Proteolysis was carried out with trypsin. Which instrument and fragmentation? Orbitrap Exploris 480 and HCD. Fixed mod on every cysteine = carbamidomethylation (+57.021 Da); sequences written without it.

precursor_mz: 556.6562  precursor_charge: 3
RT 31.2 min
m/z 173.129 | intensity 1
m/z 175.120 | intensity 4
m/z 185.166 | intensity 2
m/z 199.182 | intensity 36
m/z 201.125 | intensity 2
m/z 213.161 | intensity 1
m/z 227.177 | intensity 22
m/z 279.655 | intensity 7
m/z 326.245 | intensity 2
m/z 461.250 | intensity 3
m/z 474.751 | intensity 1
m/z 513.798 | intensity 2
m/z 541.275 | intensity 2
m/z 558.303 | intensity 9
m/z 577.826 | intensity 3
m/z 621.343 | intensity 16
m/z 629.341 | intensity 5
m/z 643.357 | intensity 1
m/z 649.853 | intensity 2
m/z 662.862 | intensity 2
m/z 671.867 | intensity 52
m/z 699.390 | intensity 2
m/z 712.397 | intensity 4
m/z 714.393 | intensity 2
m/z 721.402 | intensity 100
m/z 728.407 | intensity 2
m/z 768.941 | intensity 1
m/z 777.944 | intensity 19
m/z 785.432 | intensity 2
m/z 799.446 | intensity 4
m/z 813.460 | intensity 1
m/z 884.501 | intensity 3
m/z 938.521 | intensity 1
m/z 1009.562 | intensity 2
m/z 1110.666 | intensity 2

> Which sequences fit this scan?
LLVTSQARAVAPGGATR
Assignment confidence: 99%

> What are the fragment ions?
y1 175.120, y5 461.250, y6 558.303, y6^2+ 279.655, y7 629.341, y8 728.407, y9 799.446, y11^2+ 513.798, y12^2+ 577.826, y13^2+ 621.343, y14^2+ 671.867, y15^2+ 721.402, y16^2+ 777.944, b2 227.177, b3 326.245, b11 1110.666, y6-NH3 541.275, y10-NH3 938.521, y11-NH3 1009.562, y14-H2O^2+ 662.862, y15-H2O^2+ 712.397, y16-H2O^2+ 768.941, a2 199.182, int. VT-CO 173.129, int. LV-CO 185.166, int. VT 201.125, int. LV 213.161

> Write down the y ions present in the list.
y1, y5, y6, y7, y8, y9, y11, y12, y13, y14, y15 and y16.